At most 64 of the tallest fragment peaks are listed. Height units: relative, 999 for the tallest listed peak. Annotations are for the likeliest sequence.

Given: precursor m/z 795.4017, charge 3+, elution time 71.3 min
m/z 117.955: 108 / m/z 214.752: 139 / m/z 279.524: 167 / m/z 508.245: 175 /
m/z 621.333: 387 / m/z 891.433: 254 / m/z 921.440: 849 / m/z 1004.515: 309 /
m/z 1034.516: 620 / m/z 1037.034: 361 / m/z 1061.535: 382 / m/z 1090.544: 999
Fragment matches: 1090.544 y(11); 508.245 b(4); 621.333 b(5) +I; 921.440 b(8) +NAD; 1034.516 b(9) +L
Hits:
1) LAH[+57.0215]EINADLIM[+15.9949]SGTSGLNAVER - 0.20
2) [+57.0215]-LAHEINADLIM[+15.9949]SGTSGLNAVER - 0.15
3) another sequence or form - 0.65
The peaks do not settle the modification site.

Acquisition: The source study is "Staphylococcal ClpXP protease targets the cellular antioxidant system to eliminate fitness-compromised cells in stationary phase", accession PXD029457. Taxonomy: Staphylococcus aureus. Protein digestion was performed with trypsin. Tandem mass spectra were obtained on Orbitrap Fusion Lumos.